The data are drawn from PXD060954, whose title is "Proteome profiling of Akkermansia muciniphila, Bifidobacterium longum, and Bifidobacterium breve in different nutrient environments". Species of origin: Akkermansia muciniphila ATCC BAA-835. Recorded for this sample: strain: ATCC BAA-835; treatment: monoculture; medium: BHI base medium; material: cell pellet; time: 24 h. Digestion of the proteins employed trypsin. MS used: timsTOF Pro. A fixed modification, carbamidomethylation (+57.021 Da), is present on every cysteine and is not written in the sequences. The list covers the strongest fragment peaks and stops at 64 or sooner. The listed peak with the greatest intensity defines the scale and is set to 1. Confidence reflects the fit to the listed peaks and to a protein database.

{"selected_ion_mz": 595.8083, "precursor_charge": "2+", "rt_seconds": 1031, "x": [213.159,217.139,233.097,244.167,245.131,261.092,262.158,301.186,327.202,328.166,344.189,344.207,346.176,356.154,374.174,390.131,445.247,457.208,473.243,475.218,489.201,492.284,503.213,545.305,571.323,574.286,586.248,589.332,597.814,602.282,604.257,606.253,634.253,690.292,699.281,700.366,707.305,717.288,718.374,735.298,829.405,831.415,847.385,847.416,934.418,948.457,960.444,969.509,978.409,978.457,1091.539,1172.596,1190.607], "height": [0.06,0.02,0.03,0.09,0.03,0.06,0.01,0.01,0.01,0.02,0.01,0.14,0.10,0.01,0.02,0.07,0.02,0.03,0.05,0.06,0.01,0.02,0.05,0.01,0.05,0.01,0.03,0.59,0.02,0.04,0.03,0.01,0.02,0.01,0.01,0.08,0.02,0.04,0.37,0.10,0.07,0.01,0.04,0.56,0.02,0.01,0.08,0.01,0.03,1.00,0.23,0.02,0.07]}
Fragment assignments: 213.159 b2 | 233.097 internal-ME-28 | 244.167 y2 | 245.131 internal-LM | 261.092 internal-ME | 327.202 y3-18 | 328.166 internal-PFT-18 | 346.176 internal-PFT | 374.174 internal-LME | 390.131 internal-MEE | 445.247 a4 | 473.243 b4 | 475.218 internal-EPFT | 492.284 y4 | 503.213 internal-LMEE | 571.323 y5-18 | 574.286 a5 | 589.332 y5 | 602.282 b5 | 700.366 y6-18 | 718.374 y6 | 829.405 y7-18 | 847.416 y7 | 960.444 y8-18 | 978.457 y8 | 1091.539 y9 | 1190.607 parent
Top candidate: VLMEEPFTPK (almost certain, 99%)
PTMs: none; Theoretical neutral mass: 1189.6053 Da; Precursor mass error: -2.7 ppm; Share of listed intensity explained: 84%; Bond coverage: 7 of 9; Taxon: Akkermansia muciniphila; Stretches of unproven order: F7-T8, P9-K10